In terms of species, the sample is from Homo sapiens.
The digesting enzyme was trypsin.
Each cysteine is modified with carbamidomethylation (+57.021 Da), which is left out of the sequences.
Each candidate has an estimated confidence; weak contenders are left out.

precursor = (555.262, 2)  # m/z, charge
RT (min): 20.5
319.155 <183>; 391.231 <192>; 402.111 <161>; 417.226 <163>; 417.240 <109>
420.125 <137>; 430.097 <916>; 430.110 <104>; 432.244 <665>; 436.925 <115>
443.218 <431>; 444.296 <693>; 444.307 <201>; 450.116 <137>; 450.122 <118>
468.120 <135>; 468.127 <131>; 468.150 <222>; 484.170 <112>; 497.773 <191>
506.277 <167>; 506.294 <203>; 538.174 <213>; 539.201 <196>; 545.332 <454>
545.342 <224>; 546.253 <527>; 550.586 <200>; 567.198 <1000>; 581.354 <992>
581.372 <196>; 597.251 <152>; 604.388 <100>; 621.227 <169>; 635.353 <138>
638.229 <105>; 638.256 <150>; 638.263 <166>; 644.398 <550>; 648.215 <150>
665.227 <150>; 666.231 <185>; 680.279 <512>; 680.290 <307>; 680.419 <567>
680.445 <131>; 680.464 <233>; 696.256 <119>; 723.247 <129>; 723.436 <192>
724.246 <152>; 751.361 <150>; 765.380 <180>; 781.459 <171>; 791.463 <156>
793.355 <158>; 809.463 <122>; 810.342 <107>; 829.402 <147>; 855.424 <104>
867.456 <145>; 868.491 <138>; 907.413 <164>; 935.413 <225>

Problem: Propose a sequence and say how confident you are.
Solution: GY[+79.9663]EVHGIVR [confident]

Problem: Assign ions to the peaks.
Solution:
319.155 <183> unassigned; 391.231 <192> unassigned; 402.111 <161> a3; 417.226 <163> unassigned; 417.240 <109> unassigned
420.125 <137> unassigned; 430.097 <916> b3; 430.110 <104> unassigned; 432.244 <665> unassigned; 436.925 <115> unassigned
443.218 <431> unassigned; 444.296 <693> y4; 444.307 <201> unassigned; 450.116 <137> unassigned; 450.122 <118> unassigned
468.120 <135> unassigned; 468.127 <131> unassigned; 468.150 <222> unassigned; 484.170 <112> unassigned; 497.773 <191> unassigned
506.277 <167> parent-H3PO4^2; 506.294 <203> unassigned; 538.174 <213> unassigned; 539.201 <196> unassigned; 545.332 <454> unassigned
545.342 <224> unassigned; 546.253 <527> parent-H2O^2; 550.586 <200> unassigned; 567.198 <1000> unassigned; 581.354 <992> y5
581.372 <196> unassigned; 597.251 <152> unassigned; 604.388 <100> unassigned; 621.227 <169> unassigned; 635.353 <138> unassigned
638.229 <105> unassigned; 638.256 <150> unassigned; 638.263 <166> unassigned; 644.398 <550> unassigned; 648.215 <150> b5-H2O
665.227 <150> unassigned; 666.231 <185> b5; 680.279 <512> unassigned; 680.290 <307> unassigned; 680.419 <567> y6
680.445 <131> unassigned; 680.464 <233> unassigned; 696.256 <119> unassigned; 723.247 <129> b6; 723.436 <192> unassigned
724.246 <152> unassigned; 751.361 <150> unassigned; 765.380 <180> unassigned; 781.459 <171> unassigned; 791.463 <156> y7-H2O
793.355 <158> unassigned; 809.463 <122> y7; 810.342 <107> unassigned; 829.402 <147> unassigned; 855.424 <104> unassigned
867.456 <145> unassigned; 868.491 <138> unassigned; 907.413 <164> a8; 935.413 <225> b8

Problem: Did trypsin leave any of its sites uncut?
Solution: Missed cleavages: none.

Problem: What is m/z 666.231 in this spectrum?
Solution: You are looking at b5 at m/z 666.231, which corresponds to the first 5 residues (GYEVH), charge 1+.